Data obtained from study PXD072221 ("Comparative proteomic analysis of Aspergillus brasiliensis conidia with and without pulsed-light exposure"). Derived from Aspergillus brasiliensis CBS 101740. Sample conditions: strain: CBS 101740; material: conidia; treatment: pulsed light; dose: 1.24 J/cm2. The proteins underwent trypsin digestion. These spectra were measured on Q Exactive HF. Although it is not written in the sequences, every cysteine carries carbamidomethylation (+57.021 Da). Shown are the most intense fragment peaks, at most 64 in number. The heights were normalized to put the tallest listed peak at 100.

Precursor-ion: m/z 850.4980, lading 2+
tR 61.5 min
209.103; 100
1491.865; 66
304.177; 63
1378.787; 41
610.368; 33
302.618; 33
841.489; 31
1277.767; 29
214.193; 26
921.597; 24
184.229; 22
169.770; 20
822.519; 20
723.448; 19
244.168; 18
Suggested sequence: HALTGADIVVIPAGIPR (prob. 0.90)
PTMs: none | Chemical formula: C77H130N22O21 | Monoisotopic mass: 1698.9781 Da | Precursor mass error: +2.0 ppm | Intensity explained: 78% | Backbone bonds with an ion: 7 of 16 | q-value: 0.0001 | Organism: Aspergillus brasiliensis
Fragment assignments: b2 = 209.10, b3-H2O = 304.18, y6 = 610.37, y7 = 723.45, y8 = 822.52, precursor-H2O 2+ = 841.49, y9 = 921.60, y13 = 1277.77, y14 = 1378.79, y15 = 1491.87